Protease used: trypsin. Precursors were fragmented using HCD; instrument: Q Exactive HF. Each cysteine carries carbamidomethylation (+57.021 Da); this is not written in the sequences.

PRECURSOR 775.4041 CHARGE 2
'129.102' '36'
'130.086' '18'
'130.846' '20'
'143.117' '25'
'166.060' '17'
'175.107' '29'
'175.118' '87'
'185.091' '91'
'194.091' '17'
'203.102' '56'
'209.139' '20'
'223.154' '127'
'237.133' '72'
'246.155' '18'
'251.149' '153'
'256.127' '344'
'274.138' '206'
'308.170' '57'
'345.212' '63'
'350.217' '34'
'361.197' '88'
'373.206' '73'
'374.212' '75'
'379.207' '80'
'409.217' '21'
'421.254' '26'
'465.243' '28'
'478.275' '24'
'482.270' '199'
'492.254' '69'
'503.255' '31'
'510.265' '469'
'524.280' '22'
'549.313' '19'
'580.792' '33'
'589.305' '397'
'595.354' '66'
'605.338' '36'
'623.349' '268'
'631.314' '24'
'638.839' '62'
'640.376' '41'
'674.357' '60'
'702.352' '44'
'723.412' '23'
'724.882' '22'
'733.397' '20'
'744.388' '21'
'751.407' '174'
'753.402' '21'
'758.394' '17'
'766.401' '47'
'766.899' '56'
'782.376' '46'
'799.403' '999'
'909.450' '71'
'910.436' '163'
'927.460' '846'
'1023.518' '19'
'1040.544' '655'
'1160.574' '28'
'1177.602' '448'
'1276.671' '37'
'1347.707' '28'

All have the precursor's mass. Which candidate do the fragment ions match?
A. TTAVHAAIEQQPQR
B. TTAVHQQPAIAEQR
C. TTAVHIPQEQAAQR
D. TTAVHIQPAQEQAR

Candidate D, TTAVHIQPAQEQAR.

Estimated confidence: very strong
Fragment annotation:
m/z 175.12: y1
m/z 246.16: y2
m/z 374.21: y3
m/z 503.26: y4
m/z 631.31: y5
m/z 702.35: y6
m/z 799.40: y7
m/z 927.46: y8
m/z 1040.54: y9
m/z 1177.60: y10
m/z 589.31: y10^2
m/z 1276.67: y11
m/z 638.84: y11^2
m/z 1347.71: y12
m/z 674.36: y12^2
m/z 724.88: y13^2
m/z 203.10: b2
m/z 274.14: b3
m/z 373.21: b4
m/z 510.27: b5
m/z 623.35: b6
m/z 751.41: b7
m/z 524.28: b10^2
m/z 782.38: y7-17
m/z 909.45: y8-18
m/z 910.44: y8-17
m/z 1023.52: y9-17
m/z 1160.57: y10-17
m/z 580.79: y10-17^2
m/z 185.09: b2-18
m/z 256.13: b3-18
m/z 492.25: b5-18
m/z 605.34: b6-18
m/z 733.40: b7-18
m/z 175.11: a2
m/z 345.21: a4
m/z 482.27: a5
m/z 595.35: a6
m/z 723.41: a7
m/z 766.40: precursor-18^2
m/z 209.14: int VH-28
m/z 223.15: int HI-28
m/z 237.13: int VH
m/z 251.15: int HI
m/z 308.17: int AVH
m/z 350.22: int VHI
m/z 379.21: int HIQ
m/z 409.22: int TAVH
m/z 421.25: int AVHI
m/z 478.28: int VHIQ
m/z 766.90: precursor-18^2 13C